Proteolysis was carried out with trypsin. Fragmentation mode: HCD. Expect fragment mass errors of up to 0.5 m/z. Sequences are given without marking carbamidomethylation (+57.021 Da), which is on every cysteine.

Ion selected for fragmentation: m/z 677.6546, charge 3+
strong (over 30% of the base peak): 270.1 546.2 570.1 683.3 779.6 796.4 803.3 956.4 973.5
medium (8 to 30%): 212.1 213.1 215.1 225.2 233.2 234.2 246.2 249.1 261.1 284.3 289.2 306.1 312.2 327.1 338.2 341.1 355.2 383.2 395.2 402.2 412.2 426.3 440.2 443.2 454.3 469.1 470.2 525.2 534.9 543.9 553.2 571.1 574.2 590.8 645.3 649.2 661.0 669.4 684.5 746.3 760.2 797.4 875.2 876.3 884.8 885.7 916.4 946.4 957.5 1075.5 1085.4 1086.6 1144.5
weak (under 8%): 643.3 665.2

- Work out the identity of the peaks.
  306.1,y2
469.1,y3
570.1,y4
683.3,y5
796.4,y6
956.4,y7
1085.4,y8
443.2,b4
574.2,b5
760.2,b7
875.2,b8
946.4,b9
1075.5,b10
665.2,y5-H2O
643.3,b6-H2O
470.2,y3 M+1
571.1,y4 M+1
684.5,y5 M+1
797.4,y6 M+1
876.3,b8 M+1
957.5,y7 M+1

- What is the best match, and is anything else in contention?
  KQDAMSVDAECILTYMR
Confidence: 90%
Could also be: none found

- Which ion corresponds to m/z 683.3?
  m/z 683.3 is identified as y5, representing the last 5 residues (LTYMR), charge 1+.

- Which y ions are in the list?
  y2, y3, y4, y5, y6, y7 and y8.

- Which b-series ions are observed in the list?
  b4, b5, b7, b8, b9 and b10.